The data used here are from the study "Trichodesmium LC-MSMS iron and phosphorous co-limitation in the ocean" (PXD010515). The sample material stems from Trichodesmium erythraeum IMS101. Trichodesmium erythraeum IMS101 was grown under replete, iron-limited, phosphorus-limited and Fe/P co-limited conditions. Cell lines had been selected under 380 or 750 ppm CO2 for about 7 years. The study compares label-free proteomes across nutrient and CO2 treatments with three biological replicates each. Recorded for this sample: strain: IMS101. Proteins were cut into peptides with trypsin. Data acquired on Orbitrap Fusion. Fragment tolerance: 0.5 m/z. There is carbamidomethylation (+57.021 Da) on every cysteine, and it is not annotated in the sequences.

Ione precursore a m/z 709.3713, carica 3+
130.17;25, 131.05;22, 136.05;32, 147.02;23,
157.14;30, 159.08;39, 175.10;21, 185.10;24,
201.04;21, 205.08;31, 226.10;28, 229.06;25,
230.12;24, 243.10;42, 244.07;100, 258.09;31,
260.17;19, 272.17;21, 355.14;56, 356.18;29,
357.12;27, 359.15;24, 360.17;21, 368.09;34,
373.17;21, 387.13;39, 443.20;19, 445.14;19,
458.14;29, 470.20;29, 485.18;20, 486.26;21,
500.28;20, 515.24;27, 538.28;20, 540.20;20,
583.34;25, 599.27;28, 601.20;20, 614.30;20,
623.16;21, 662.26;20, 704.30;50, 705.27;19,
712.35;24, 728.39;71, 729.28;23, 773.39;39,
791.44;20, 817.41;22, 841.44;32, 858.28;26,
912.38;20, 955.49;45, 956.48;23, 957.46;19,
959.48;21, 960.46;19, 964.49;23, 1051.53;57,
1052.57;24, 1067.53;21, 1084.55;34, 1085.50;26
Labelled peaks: 147.02 y_1 | 244.07 y_2 | 373.17 y_3 | 486.26 y_4 | 614.30 y_5 | 728.39 y_6 | 841.44 y_7 | 955.49 y_8 | 1084.55 y_9 | 599.27 y_10^2 | 159.08 b_2 | 258.09 b_3 | 387.13 b_4 | 500.28 b_5 | 601.20 b_6 | 858.28 b_8 | 226.10 y_2-H2O | 355.14 y_3-H2O | 1067.53 y_9-NH3 | 583.34 b_6-H2O | 712.35 b_7-NH3 | 359.15 a_4 | 956.48 y_8 isotope | 1085.50 y_9 isotope
Proposed sequence: SAVEITQEALENINQLEPK (prob. 99%)
Mods: none
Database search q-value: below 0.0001
Taxon: Trichodesmium erythraeum
Precursor neutral mass: 2125.092 Da